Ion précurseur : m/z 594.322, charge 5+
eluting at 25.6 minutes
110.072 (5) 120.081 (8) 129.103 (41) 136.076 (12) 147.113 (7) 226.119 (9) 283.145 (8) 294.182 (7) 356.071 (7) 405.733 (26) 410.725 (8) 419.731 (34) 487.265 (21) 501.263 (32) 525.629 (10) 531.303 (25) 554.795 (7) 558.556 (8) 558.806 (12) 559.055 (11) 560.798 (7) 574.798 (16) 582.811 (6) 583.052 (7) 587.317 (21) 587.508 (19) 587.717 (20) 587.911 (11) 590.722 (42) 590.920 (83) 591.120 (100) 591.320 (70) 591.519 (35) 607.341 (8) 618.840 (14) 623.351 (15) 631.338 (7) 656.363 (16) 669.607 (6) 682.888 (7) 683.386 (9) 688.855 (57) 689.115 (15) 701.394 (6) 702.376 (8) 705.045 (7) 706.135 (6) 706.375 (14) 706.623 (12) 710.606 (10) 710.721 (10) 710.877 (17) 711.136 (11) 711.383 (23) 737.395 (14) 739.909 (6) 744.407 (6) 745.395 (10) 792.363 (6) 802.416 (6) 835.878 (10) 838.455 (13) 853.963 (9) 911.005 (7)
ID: SKDRITHYFIDLNKKENKNSNKFK
Match probability: 0.99
Modifications: none | Formula: C132H211N39O39 | Calculated monoisotopic mass: 2966.5726 Da | Share of listed intensity explained: 70% | Bonds covered: 15 of 23 | Taxon: Homo sapiens | Neutral mass: 2966.574 Da | Order not shown by the fragments: S1-R4, I5-T6, E16-K18, S20-K22
Fragment ions:
110.072 (5) [immonium H] 120.081 (8) [immonium F] 129.103 (41) [y1-H2O] 136.076 (12) [immonium Y] 147.113 (7) [y1] 226.119 (9) [unassigned] 283.145 (8) [unassigned] 294.182 (7) [y2] 356.071 (7) [unassigned] 405.733 (26) [unassigned] 410.725 (8) [b7-H2O^2] 419.731 (34) [b7^2] 487.265 (21) [b4] 501.263 (32) [b8^2] 525.629 (10) [unassigned] 531.303 (25) [y13^3] 554.795 (7) [y9^2] 558.556 (8) [unassigned] 558.806 (12) [unassigned] 559.055 (11) [unassigned] 560.798 (7) [unassigned] 574.798 (16) [b9^2] 582.811 (6) [unassigned] 583.052 (7) [unassigned] 587.317 (21) [unassigned] 587.508 (19) [unassigned] 587.717 (20) [unassigned] 587.911 (11) [unassigned] 590.722 (42) [precursor-H2O^5] 590.920 (83) [precursor-NH3^5] 591.120 (100) [precursor-NH3^5 isotope] 591.320 (70) [precursor-NH3^5 2nd isotope] 591.519 (35) [precursor-NH3^5 3rd isotope] 607.341 (8) [y15^3] 618.840 (14) [y10^2] 623.351 (15) [y5] 631.338 (7) [b10^2] 656.363 (16) [y16^3] 669.607 (6) [unassigned] 682.888 (7) [y11^2] 683.386 (9) [b6-H2O] 688.855 (57) [b11^2] 689.115 (15) [unassigned] 701.394 (6) [b6] 702.376 (8) [unassigned] 705.045 (7) [unassigned] 706.135 (6) [unassigned] 706.375 (14) [unassigned] 706.623 (12) [unassigned] 710.606 (10) [unassigned] 710.721 (10) [y17^3] 710.877 (17) [unassigned] 711.136 (11) [unassigned] 711.383 (23) [unassigned] 737.395 (14) [y6] 739.909 (6) [y12^2] 744.407 (6) [b18^3] 745.395 (10) [b12^2] 792.363 (6) [unassigned] 802.416 (6) [b13^2] 835.878 (10) [unassigned] 838.455 (13) [b7] 853.963 (9) [y14^2] 911.005 (7) [unassigned]

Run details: Sample species: Homo sapiens. The peptides result from digestion with trypsin. Frag. method: HCD.